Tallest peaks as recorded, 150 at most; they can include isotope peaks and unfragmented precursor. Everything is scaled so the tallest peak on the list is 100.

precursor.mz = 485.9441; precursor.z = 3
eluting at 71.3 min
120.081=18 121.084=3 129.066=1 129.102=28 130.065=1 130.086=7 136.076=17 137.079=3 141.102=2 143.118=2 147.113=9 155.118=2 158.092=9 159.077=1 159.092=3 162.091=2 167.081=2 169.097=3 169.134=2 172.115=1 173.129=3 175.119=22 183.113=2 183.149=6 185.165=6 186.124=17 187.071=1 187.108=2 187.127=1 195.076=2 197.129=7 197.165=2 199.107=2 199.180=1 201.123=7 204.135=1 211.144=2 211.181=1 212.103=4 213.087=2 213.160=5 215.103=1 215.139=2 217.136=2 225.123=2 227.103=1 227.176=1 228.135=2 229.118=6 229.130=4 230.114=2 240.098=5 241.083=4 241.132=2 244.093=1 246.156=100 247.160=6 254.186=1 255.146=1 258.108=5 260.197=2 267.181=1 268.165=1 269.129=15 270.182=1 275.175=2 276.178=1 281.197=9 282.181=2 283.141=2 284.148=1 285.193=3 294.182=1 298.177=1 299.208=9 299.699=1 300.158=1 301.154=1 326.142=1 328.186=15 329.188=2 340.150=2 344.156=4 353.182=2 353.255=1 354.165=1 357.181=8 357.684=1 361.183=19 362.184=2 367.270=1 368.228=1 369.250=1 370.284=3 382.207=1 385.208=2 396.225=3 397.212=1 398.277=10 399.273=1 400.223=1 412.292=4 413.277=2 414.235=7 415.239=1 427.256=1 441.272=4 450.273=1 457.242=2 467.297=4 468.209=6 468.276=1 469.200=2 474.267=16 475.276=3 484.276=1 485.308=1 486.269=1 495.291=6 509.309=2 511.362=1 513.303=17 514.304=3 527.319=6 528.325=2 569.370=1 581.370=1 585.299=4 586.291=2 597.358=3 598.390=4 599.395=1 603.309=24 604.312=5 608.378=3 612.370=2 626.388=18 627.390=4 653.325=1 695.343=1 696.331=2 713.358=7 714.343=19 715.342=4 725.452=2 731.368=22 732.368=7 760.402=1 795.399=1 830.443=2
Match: GKIVDLVQELDAR, near certain, 99%
Chemical formula: C63H110N18O21
Mass error: +0.8 ppm
Explained intensity: 64%
Cleavages seen: 11 of 12
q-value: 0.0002
Order not shown by the fragments: G1-K2
Assigned peaks: 246.156 y2, 603.309 y5, 731.368 y6, 175.119 y1, 714.343 y6-NH3, 361.183 y3, 626.388 b6, 186.124 b2, 513.303 b5, 474.267 y4, 328.186 internal IVD, 398.277 b4, 158.092 y1-NH3, 281.197 b3-H2O, 299.208 b3, 357.181 y6-H2O 2+, 201.123 internal DL-CO, 713.358 y6-H2O, 732.368 y6 iso1, 247.160 y2 iso1, 229.118 internal DL, 495.291 b5-H2O, 185.165 internal IV-CO, 604.312 y5 iso1, 213.160 internal IV, 258.108 internal QE, 240.098 internal QE-H2O, 344.156 y3-NH3, 229.130 y2-NH3, 627.390 b6 iso1, 598.390 a6, 715.342 y6-NH3 iso1, 441.272 internal IVDL, 585.299 y5-H2O, 169.097 b2-NH3, 514.304 b5 iso1, 370.284 a4, 608.378 b6-H2O, 725.452 b7, 457.242 y4-NH3, 230.114 internal QE-CO, 282.181 b3-NH3, 362.184 y3 iso1, 187.108 internal VD-CO, 228.135 internal VQ, 830.443 y7, 141.102 b3-H2O 2+, 329.188 internal IVD iso1, 215.103 internal VD, 599.395 a6 iso1, 159.077 internal DA-CO, 485.308 a5, 300.158 internal LDA, 187.071 internal DA, 427.256 b8 2+, 357.684 y6-H2O 2+ iso1, 187.127 b2 iso1

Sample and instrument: The peptides come from proteins digested with trypsin. The peptides were measured on Q Exactive.